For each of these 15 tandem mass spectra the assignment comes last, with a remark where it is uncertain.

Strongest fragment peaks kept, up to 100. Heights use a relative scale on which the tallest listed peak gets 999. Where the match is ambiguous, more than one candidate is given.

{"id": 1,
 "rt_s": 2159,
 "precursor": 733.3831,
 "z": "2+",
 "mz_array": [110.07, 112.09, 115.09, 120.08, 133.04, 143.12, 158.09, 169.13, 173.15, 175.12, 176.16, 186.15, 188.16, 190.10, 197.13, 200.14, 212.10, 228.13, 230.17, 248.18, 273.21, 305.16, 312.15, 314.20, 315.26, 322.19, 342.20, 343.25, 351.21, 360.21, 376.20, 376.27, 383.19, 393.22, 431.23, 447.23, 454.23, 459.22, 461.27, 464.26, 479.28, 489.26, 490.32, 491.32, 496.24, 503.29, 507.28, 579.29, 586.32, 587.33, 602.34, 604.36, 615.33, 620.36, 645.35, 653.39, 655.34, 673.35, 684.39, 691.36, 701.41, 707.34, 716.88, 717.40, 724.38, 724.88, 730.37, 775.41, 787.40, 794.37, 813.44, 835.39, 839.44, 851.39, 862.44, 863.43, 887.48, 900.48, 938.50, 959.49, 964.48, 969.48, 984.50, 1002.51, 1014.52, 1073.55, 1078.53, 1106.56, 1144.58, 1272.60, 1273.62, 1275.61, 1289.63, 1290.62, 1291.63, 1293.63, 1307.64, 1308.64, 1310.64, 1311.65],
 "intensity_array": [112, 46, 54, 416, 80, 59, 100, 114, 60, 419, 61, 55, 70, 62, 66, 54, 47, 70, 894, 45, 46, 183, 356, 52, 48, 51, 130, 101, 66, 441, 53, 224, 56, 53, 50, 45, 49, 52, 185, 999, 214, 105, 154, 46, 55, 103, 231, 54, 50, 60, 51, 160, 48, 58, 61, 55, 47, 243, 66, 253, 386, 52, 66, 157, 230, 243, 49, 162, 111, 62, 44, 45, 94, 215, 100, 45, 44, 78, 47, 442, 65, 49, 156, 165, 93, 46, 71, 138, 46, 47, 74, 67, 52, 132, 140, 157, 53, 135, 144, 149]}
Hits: no confident match

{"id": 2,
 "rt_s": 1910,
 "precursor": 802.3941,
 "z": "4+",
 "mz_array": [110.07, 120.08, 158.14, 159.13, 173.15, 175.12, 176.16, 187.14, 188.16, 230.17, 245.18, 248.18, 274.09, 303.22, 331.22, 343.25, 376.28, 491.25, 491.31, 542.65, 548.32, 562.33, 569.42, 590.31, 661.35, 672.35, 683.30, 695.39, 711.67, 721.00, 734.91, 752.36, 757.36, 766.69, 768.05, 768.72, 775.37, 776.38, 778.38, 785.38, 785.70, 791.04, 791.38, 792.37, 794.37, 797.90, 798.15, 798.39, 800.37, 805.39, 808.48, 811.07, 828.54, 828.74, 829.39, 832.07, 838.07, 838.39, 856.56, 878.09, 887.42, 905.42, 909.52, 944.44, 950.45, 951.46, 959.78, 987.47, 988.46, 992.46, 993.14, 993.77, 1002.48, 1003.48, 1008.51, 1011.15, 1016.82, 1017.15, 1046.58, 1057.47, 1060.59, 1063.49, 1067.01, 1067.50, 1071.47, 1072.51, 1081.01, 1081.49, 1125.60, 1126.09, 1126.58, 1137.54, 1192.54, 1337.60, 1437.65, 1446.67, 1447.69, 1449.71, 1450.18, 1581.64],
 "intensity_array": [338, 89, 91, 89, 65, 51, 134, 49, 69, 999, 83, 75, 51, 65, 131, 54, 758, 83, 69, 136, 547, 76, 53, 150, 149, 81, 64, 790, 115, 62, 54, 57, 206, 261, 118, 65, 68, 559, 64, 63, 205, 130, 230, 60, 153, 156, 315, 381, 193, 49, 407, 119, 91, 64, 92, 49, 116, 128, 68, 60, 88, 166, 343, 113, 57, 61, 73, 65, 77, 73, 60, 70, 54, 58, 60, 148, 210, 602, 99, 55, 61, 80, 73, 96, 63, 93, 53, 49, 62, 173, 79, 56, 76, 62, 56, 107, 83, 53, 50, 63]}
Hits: none found

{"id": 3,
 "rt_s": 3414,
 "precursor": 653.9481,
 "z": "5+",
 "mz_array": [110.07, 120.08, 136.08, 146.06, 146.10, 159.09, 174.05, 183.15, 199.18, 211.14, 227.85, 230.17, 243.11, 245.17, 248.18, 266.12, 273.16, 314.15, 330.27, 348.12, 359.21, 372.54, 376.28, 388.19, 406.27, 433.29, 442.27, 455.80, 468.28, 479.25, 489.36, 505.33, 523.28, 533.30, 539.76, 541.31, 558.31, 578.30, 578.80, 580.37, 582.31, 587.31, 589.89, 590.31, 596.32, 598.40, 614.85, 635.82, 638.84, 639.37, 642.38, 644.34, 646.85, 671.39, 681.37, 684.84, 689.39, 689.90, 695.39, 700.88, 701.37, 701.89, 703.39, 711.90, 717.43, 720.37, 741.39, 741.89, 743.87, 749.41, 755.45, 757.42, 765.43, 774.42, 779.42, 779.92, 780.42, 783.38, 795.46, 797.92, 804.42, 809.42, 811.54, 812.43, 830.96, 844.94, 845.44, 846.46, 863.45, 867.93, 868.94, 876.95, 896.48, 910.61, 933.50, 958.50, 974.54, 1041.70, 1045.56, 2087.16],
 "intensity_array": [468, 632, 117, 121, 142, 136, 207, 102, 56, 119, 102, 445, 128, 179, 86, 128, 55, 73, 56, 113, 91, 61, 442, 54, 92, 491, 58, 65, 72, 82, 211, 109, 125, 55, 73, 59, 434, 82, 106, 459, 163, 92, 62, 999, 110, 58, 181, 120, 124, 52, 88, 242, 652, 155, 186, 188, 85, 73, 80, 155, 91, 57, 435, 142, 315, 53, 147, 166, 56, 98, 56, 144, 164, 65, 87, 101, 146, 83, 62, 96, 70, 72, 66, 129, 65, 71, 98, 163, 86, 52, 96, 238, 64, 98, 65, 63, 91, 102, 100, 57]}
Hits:
  (tmt)-SM(ox)GGK(tmt)EDLIW(diox)ELLNQAQEHFGK(tmt) - 90%
Precursor error: -0.5 ppm
Taxon: Homo sapiens
Order not shown by the fragments: S1-K5, E6-D7
What each peak is: [(110.07, "immonium H"), (120.08, "immonium F"), (159.09, "immonium W"), (230.17, "intact tag"), (243.11, "int(NQ)"), (314.15, "int(NQA)"), (348.12, "int(W(diox)E)"), (359.21, "y4++"), (376.28, "y1"), (433.29, "y2"), (468.28, "b5++"), (479.25, "y6-NH3++"), (523.28, "y7++"), (578.30, "y8-H2O++"), (578.80, "y8-NH3++"), (580.37, "y3"), (587.31, "y8++"), (590.31, "b7++"), (635.82, "y9-NH3++"), (644.34, "y9++"), (646.85, "b8++"), (700.88, "y10++"), (703.39, "b9++"), (717.43, "y4"), (757.42, "y11++"), (812.43, "b10++"), (846.46, "y5"), (867.93, "b11-H2O++"), (876.95, "b11++"), (933.50, "b12++"), (974.54, "y6"), (1045.56, "y7")]

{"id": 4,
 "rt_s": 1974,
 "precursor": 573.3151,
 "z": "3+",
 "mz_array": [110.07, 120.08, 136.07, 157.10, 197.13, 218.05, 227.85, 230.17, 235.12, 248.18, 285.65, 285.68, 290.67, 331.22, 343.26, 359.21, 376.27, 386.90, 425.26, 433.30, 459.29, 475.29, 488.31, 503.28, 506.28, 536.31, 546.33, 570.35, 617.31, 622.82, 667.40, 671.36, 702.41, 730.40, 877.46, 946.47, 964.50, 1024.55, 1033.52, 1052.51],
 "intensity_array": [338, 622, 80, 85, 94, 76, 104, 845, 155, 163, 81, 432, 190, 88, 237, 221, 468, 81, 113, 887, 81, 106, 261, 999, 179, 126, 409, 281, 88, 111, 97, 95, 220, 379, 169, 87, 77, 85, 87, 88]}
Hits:
  (tmt)-EFQ(-nh3)LFSSPHGK(tmt) - 75%
What each peak is: [(110.07, "immonium H"), (120.08, "immonium F"), (230.17, "intact tag"), (235.12, "int(PH)"), (285.68, "y3++"), (331.22, "a1"), (359.21, "b1"), (376.27, "y1"), (433.30, "y2"), (506.28, "b2"), (570.35, "y3"), (617.31, "b3"), (667.40, "y4"), (671.36, "y10-H2O++"), (730.40, "b4"), (877.46, "b5"), (964.50, "b6"), (1033.52, "b7-H2O")]

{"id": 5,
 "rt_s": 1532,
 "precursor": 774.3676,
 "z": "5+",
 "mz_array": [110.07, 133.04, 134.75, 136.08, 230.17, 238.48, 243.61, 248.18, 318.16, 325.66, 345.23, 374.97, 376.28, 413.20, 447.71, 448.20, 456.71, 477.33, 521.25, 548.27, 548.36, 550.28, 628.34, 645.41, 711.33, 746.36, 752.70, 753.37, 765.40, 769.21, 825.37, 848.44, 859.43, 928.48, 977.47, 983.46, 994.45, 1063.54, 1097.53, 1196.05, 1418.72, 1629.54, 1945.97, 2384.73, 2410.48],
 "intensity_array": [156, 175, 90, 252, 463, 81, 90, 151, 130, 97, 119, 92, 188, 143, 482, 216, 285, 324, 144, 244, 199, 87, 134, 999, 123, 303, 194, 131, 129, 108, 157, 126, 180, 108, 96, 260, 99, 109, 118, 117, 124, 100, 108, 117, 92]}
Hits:
  (tmt)-ASC(cam)YNSALGC(cam)C(cam)SDGK(tmt)TPSLDAEGSNC(cam)PATK(tmt) isolated at M+2 - 90%
Taxon: Homo sapiens
Order not shown by the fragments: A1-C3, S6-A7, L8-S18, L19-E22, G23-C26
What each peak is: [(133.04, "immonium C(cam)"), (136.08, "immonium Y"), (230.17, "intact tag"), (376.28, "y1"), (413.20, "int(PSLD)"), (477.33, "y2"), (548.27, "b3"), (548.36, "y3"), (645.41, "y4"), (711.33, "b4"), (746.36, "y12++"), (825.37, "b5"), (983.46, "b7"), (1063.54, "y8")]

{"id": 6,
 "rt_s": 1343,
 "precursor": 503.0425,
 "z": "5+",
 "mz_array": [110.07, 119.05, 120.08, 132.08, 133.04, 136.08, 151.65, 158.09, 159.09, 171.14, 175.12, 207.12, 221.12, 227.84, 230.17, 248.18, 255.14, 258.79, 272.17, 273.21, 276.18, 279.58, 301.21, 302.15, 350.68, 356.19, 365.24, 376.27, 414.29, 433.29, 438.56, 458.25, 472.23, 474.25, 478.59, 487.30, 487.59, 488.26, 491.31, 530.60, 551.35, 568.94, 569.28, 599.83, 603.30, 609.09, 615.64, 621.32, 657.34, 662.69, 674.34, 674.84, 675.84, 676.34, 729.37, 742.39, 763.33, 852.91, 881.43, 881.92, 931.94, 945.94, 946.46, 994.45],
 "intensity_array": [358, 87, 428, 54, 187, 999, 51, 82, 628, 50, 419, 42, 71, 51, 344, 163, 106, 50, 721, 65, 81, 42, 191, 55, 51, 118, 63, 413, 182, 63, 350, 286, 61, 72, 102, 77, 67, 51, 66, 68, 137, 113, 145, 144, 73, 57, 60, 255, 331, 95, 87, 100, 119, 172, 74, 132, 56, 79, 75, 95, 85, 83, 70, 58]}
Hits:
  (tmt)-AIHC(cam)PRPHDFEN(deam)GEYWPR - 85%
Precursor error: +0.3 ppm
Taxon: Homo sapiens
Order not shown by the fragments: P5-H8
What each peak is: [(110.07, "immonium H"), (120.08, "immonium F"), (133.04, "immonium C(cam)"), (136.08, "immonium Y"), (158.09, "y1-NH3"), (159.09, "immonium W"), (175.12, "y1"), (221.12, "y3-NH3++"), (230.17, "intact tag"), (255.14, "y2-NH3"), (272.17, "y2"), (273.21, "a1"), (276.18, "b3++"), (301.21, "b1"), (356.19, "b4++"), (414.29, "b2"), (438.56, "b9+++"), (458.25, "y3"), (487.59, "b10+++"), (530.60, "b11+++"), (551.35, "b3"), (568.94, "b12+++"), (569.28, "b12+++ M+1"), (599.83, "b8++"), (603.30, "y4-H2O"), (621.32, "y4"), (657.34, "b9++"), (852.91, "b12++"), (881.43, "b13++"), (945.94, "b14++")]

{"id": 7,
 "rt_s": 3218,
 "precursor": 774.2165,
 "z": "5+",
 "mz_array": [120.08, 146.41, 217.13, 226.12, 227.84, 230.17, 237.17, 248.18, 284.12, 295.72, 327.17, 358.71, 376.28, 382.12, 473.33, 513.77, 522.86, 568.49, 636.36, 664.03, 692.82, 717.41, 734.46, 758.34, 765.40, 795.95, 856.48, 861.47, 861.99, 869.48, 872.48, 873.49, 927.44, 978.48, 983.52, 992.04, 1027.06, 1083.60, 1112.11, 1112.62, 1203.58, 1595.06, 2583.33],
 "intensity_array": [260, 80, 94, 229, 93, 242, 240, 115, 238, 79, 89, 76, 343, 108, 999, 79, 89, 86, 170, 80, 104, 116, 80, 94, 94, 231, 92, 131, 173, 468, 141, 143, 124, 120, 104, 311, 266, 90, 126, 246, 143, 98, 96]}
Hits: no confident match

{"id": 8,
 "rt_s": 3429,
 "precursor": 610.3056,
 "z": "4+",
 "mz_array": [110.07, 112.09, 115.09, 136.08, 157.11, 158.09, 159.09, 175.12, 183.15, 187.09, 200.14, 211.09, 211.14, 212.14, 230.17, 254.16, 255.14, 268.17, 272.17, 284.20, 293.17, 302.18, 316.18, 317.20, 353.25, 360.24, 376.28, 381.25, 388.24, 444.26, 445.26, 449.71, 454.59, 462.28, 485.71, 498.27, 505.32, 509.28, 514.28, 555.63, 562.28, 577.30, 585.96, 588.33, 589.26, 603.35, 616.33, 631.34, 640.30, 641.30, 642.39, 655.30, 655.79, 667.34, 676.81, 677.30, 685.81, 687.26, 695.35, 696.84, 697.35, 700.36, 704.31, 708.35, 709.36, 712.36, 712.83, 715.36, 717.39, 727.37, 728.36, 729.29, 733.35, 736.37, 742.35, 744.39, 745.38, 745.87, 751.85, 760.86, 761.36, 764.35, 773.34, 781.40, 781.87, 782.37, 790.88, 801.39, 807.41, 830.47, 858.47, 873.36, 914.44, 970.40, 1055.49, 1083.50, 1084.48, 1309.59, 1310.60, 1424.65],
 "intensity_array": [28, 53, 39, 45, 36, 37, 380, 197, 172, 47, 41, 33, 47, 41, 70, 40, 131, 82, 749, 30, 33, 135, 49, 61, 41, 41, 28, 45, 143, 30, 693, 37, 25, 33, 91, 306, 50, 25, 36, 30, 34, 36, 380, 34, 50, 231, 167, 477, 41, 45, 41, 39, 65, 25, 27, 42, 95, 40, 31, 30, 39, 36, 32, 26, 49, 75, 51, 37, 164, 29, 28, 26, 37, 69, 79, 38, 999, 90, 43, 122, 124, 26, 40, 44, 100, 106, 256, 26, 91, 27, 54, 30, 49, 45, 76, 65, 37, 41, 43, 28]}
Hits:
  (tmt)-SAGWNIPIGLLYC(cam)DLPEPR with a calcium ion in place of two protons (+37.947 Da); the site is not settled - 90%
Taxon: Homo sapiens
What each peak is: [(112.09, "immonium R-NH3"), (136.08, "immonium Y"), (157.11, "y1-H2O"), (158.09, "y1-NH3"), (159.09, "immonium W"), (175.12, "y1"), (183.15, "int(IP-CO)"), (211.14, "int(IP)"), (230.17, "intact tag"), (254.16, "y2-H2O"), (255.14, "y2-NH3"), (268.17, "int(PIG)"), (272.17, "y2"), (284.20, "int(IGL)"), (317.20, "b1"), (360.24, "a2"), (381.25, "int(IPIG)"), (388.24, "b2"), (445.26, "b3"), (498.27, "y4"), (603.35, "a4"), (631.34, "b4"), (676.81, "y11-H2O++"), (685.81, "y11++"), (717.39, "a5"), (727.37, "b5-H2O"), (728.36, "b5-NH3"), (733.35, "y12-H2O++"), (742.35, "y12++"), (745.38, "b5"), (781.87, "y13-H2O++"), (782.37, "y13-NH3++"), (790.88, "y13++"), (830.47, "a6"), (858.47, "b6")]

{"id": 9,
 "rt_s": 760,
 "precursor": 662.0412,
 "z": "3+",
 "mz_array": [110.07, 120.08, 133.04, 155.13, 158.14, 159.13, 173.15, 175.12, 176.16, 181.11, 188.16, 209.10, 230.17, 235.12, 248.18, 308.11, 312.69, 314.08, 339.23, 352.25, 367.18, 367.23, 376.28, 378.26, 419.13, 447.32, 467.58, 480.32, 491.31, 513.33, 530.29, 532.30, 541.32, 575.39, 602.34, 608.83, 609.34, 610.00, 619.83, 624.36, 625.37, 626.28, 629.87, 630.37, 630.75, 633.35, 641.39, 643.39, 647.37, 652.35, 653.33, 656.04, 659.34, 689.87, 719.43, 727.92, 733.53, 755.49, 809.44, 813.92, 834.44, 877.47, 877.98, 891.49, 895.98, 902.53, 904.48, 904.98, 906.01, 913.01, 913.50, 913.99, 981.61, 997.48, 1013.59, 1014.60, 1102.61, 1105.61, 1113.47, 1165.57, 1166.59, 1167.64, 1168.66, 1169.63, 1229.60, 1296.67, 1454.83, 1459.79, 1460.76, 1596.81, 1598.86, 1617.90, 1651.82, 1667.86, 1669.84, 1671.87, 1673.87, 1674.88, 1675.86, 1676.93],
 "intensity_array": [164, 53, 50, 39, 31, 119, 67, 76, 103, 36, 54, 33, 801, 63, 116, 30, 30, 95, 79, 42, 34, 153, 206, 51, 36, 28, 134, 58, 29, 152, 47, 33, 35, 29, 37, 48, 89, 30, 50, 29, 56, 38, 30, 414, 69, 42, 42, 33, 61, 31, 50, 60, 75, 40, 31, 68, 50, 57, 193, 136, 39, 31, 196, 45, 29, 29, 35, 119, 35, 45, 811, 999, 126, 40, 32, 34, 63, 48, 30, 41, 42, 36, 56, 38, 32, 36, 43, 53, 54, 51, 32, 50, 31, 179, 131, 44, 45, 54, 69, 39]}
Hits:
  (tmt)-HYEGSTVPEK(tmt)K(tmt), carrying a sodium ion in place of a proton (+21.982 Da) at an undetermined site - 50%
What each peak is: [(110.07, "immonium H"), (230.17, "intact tag"), (339.23, "a1"), (367.23, "b1"), (376.28, "y1"), (491.31, "y4++"), (530.29, "b2"), (656.04, "precursor-H2O+++"), (659.34, "b3"), (727.92, "y9++"), (733.53, "y2"), (809.44, "y10++"), (981.61, "y4"), (1454.83, "y9"), (1617.90, "y10")]

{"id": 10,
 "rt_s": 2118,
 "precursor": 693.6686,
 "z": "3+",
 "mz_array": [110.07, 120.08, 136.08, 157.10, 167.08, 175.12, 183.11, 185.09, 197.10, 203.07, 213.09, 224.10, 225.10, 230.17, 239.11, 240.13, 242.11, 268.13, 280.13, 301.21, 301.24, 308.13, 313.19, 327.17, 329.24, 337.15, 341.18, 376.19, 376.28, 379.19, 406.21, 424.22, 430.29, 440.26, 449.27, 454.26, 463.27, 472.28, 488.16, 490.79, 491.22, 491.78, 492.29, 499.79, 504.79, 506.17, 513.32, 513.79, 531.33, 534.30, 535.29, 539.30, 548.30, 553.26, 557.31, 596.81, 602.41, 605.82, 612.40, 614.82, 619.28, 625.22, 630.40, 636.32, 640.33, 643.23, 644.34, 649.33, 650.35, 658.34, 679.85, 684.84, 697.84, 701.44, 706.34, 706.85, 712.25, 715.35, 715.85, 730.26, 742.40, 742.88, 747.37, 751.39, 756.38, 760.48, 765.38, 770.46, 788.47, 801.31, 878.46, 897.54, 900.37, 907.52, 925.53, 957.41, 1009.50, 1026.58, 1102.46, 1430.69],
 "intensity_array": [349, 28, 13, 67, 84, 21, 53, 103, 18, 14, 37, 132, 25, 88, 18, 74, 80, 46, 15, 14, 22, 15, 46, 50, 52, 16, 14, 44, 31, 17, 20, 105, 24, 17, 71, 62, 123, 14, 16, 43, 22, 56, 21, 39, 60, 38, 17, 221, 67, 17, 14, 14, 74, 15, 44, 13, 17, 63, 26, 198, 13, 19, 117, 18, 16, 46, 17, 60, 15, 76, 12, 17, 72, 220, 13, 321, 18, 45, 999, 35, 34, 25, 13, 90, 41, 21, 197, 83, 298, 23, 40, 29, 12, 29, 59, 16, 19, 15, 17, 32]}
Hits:
  (tmt)-AYWDIMISNHQN(deam)SNR - 80%
What each peak is: [(110.07, "immonium H"), (136.08, "immonium Y"), (175.12, "y1"), (230.17, "intact tag"), (301.21, "b1"), (376.19, "y3"), (491.22, "y4"), (619.28, "y5"), (650.35, "b3"), (747.37, "b4-H2O"), (765.38, "b4"), (878.46, "b5"), (957.41, "y8"), (1009.50, "b6")]

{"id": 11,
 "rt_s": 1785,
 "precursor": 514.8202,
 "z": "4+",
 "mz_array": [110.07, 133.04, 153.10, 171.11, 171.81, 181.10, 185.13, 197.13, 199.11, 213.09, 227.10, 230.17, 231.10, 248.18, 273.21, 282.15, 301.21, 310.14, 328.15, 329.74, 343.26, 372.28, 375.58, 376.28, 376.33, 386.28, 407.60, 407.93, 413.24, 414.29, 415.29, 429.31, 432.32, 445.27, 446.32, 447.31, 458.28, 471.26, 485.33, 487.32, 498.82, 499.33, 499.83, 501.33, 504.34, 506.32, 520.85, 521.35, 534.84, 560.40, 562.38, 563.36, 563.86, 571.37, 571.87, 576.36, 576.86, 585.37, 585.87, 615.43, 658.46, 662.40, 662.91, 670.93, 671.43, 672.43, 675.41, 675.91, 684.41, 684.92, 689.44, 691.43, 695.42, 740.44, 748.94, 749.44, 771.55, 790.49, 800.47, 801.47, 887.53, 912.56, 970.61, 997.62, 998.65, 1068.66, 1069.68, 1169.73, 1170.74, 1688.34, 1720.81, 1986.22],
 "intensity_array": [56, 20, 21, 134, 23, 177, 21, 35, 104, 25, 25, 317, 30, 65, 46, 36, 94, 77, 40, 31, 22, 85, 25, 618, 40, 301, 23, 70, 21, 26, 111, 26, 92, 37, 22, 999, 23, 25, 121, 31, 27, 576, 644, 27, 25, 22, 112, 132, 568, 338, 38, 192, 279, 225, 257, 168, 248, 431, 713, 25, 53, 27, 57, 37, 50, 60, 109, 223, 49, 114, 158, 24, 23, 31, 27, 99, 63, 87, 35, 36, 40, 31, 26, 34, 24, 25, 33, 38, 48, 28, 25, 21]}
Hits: unassigned

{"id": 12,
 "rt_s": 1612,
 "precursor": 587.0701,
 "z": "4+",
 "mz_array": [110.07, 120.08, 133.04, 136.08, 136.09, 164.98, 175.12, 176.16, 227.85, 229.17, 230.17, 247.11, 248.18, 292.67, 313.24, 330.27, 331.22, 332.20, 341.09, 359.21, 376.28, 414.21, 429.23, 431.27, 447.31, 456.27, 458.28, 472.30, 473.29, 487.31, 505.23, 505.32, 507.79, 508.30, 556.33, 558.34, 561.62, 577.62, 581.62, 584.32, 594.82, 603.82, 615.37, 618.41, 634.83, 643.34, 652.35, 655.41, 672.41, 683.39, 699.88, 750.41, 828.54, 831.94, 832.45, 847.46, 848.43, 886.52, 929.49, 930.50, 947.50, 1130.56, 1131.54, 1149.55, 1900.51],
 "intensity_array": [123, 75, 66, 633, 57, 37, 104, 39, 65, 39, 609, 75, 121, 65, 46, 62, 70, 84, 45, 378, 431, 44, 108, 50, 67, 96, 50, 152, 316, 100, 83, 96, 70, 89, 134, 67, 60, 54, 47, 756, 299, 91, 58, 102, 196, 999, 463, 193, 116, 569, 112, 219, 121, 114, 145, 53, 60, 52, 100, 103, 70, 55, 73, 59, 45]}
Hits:
  (tmt)-EPQVYTLPPSREEMT(-h2o)K(tmt) - 30%
  (tmt)-EPQVYTLPPSRE(-h2o)EMTK(tmt) - 20%
  (tmt)-EPQVYTLPPSREE(-h2o)MTK(tmt) - 20%
  (tmt)-EPQVYTLPPS(-h2o)REEMTK(tmt) - 15%
What each peak is for the leading candidate: [(136.08, "immonium Y"), (230.17, "intact tag"), (331.22, "a1"), (359.21, "b1"), (376.28, "y1"), (429.23, "y9+++"), (456.27, "b2"), (556.33, "a3"), (584.32, "b3"), (594.82, "y8++"), (634.83, "y9-NH3++"), (643.34, "y9++"), (683.39, "b4"), (699.88, "y10++"), (750.41, "y11++"), (831.94, "y12++"), (832.45, "y12++ M+1"), (848.43, "y5"), (929.49, "b6-H2O"), (930.50, "b6-H2O M+1"), (947.50, "b6")]

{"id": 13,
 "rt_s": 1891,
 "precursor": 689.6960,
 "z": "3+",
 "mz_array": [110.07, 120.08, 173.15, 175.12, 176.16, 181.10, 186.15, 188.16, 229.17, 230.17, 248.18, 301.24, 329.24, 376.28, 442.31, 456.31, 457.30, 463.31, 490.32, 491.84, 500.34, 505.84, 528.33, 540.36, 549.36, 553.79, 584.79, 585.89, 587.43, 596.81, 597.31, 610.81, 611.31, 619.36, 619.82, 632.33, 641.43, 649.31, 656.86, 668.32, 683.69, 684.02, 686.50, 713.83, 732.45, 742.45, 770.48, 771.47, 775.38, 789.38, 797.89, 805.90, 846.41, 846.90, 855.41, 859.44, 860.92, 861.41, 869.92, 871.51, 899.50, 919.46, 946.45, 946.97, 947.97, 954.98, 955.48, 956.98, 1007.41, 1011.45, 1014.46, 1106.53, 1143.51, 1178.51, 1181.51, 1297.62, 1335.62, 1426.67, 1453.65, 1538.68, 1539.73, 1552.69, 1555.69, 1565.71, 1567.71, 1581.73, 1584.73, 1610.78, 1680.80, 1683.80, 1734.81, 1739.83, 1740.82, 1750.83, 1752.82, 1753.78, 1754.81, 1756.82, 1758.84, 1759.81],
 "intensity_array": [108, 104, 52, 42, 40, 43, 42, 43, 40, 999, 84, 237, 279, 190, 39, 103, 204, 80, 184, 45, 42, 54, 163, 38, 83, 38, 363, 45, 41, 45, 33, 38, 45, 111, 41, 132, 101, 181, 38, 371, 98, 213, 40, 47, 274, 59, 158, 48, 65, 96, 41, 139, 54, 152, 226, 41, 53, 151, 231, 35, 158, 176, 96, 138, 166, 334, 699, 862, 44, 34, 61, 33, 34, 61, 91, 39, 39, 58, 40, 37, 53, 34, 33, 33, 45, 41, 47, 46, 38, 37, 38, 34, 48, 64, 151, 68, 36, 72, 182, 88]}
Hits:
  (tmt)-VQALEEANNDLENK(tmt) and a sodium ion in place of a proton (+21.982 Da), position not fixed by the fragments - 90%
Taxon: Homo sapiens
What each peak is: [(230.17, "intact tag"), (301.24, "a1"), (329.24, "b1"), (376.28, "y1"), (457.30, "b2"), (490.32, "y2"), (500.34, "a3"), (528.33, "b3"), (584.79, "y8++"), (619.36, "y3"), (649.31, "y9++"), (683.69, "precursor-H2O+++"), (684.02, "precursor-NH3+++"), (713.83, "y10++"), (732.45, "y4"), (805.90, "y12++"), (860.92, "y13-H2O++"), (861.41, "y13-NH3++"), (869.92, "y13++"), (871.51, "a6"), (899.50, "b6"), (1297.62, "y9"), (1335.62, "b10"), (1426.67, "y10"), (1539.73, "y11"), (1610.78, "y12")]

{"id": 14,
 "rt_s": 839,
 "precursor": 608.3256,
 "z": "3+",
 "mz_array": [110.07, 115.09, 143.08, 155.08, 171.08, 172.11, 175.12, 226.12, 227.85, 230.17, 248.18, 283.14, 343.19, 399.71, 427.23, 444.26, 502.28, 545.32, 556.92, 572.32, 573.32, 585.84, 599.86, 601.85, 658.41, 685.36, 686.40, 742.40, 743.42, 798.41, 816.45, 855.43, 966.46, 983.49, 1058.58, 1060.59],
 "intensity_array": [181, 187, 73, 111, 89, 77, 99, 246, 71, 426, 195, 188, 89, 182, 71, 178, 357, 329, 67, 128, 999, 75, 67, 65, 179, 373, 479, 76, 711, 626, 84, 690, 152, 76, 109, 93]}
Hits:
  (tmt)-GSAGALGPQGP(ox)P(ox)GAP(ox)GVR - 75%
What each peak is: [(143.08, "int(GP(ox)-CO)"), (155.08, "int(GP)"), (171.08, "int(GP(ox))"), (175.12, "y1"), (226.12, "int(PQ)"), (230.17, "intact tag"), (283.14, "int(GPQ)"), (343.19, "y7++"), (399.71, "y8++"), (427.23, "y4-NH3"), (444.26, "y4"), (502.28, "b4"), (545.32, "a5"), (572.32, "y6"), (573.32, "b5"), (658.41, "a6"), (685.36, "y7"), (686.40, "b6"), (743.42, "b7"), (798.41, "y8"), (855.43, "y9"), (966.46, "y10-NH3"), (983.49, "y10")]

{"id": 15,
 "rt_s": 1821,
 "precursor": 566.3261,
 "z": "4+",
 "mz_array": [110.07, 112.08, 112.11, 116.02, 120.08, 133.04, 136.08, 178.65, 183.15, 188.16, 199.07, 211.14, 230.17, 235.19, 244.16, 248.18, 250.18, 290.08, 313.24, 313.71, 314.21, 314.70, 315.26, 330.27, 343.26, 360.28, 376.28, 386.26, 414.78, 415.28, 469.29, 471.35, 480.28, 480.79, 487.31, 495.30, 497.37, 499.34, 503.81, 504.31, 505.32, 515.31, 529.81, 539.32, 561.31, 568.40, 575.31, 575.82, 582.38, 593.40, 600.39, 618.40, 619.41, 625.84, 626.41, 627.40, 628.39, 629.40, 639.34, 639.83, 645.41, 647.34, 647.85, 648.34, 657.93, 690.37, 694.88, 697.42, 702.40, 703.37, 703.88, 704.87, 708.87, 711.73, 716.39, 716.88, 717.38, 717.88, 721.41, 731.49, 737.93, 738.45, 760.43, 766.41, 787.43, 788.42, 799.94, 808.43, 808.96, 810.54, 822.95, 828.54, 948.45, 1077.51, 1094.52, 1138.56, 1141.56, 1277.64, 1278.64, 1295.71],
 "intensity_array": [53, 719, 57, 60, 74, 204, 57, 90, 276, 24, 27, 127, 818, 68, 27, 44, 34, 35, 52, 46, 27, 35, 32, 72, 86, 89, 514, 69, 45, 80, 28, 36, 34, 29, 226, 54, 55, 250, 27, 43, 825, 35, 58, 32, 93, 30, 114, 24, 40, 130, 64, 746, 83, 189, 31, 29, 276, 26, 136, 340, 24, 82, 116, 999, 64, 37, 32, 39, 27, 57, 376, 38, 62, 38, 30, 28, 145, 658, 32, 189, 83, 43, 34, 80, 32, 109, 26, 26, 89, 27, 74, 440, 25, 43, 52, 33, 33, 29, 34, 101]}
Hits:
  (tmt)-LK(tmt)EC(cam)C(cam)DK(ac)PLLEK(tmt) - 85%
Precursor error: +0.9 ppm
Taxon: Bos taurus
Order not shown by the fragments: K2-E3, D6-K7
What each peak is: [(133.04, "immonium C(cam)"), (230.17, "intact tag"), (244.16, "y2-H2O++"), (315.26, "a1"), (343.26, "b1"), (376.28, "y1"), (414.78, "y5++"), (415.28, "b3++"), (487.31, "y2-H2O"), (495.30, "b4++"), (505.32, "y2"), (575.31, "b5++"), (600.39, "y3-H2O"), (618.40, "y3"), (647.34, "int(K(tmt)EC(cam))"), (708.87, "b7-H2O++"), (717.38, "y9++"), (717.88, "b7++"), (731.49, "y4"), (766.41, "b8++"), (810.54, "y5-H2O"), (822.95, "b9++"), (828.54, "y5")]

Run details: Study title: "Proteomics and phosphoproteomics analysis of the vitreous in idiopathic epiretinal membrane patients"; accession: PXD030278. The material is from Homo sapiens. Recorded for this sample: material: vitreous humor. Proteins were subjected to digestion with trypsin. Mass spectrometer: Orbitrap Exploris 480. Fragmentation method: HCD.